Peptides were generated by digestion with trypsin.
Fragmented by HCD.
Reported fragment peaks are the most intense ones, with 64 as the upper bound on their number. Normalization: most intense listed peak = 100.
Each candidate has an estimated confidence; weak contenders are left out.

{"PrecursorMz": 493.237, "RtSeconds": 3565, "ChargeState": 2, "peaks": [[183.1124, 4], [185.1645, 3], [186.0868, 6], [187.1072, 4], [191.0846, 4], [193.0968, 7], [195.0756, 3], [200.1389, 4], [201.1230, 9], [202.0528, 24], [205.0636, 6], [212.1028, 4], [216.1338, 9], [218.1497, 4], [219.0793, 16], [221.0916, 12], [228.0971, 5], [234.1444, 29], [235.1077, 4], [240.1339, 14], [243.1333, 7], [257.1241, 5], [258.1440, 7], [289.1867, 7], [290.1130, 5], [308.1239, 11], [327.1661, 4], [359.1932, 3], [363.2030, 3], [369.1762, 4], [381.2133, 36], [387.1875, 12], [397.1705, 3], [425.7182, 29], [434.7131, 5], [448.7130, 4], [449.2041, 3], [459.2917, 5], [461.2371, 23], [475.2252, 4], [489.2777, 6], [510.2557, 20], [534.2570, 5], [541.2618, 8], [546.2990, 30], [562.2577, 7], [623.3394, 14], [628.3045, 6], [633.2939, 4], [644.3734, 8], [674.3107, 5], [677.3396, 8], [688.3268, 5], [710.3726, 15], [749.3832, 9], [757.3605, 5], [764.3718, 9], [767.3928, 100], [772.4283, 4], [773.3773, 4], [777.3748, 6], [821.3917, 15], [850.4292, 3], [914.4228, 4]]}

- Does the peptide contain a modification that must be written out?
  Yes, oxidation on M2.

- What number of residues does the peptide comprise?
  Residue count: 9.

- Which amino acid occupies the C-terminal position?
  Lysine, i.e. K.

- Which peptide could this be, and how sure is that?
  AM[Oxidation]GSLEFSK (very high)

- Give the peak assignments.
  * 183.11 = internal-SL-H2O
* 191.08 = a2
* 201.12 = internal-SL
* 205.06 = internal-M[Oxidation]G
* 212.10 = b3-CH4SO
* 216.13 = y2-H2O
* 219.08 = b2
* 234.14 = y2
* 235.11 = internal-FS
* 240.13 = internal-GSL-H2O
* 243.13 = internal-LE
* 258.14 = internal-GSL
* 363.20 = y3-H2O
* 381.21 = y3
* 387.19 = internal-GSLE
* 448.71 = y8-H2O^2
* 449.20 = y8-NH3^2
* 461.24 = p-CH4SO^2
* 510.26 = y4
* 541.26 = b6-CH4SO
* 623.34 = y5
* 688.33 = b7-CH4SO
* 710.37 = y6
* 749.38 = y7-H2O
* 767.39 = y7
* 850.43 = y8-CH4SO
* 914.42 = y8